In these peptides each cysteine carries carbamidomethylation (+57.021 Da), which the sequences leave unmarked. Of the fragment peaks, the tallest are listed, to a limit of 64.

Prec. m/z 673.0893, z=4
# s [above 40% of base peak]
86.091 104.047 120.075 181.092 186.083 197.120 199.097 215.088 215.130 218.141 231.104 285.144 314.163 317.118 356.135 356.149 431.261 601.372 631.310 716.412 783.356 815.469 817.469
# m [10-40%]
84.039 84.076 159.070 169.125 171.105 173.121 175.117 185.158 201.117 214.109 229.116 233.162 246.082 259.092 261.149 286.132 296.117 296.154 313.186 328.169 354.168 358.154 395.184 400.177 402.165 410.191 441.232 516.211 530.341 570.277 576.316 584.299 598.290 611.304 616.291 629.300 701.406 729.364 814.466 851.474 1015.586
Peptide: EIANPEEIFLVVDSMTGQDAVNVAK
Confidence: weak, 60%
Measured neutral mass: 2688.328 Da
Peak assignments: 431.261 [y4], 601.372 [y6 +AV], 783.356 [b7]

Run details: The analysed material came from Bacillus subtilis. Conditions of this sample: extract: phosphopeptide enrichment. Digestion of the proteins employed trypsin. Data acquired on TripleTOF 5600.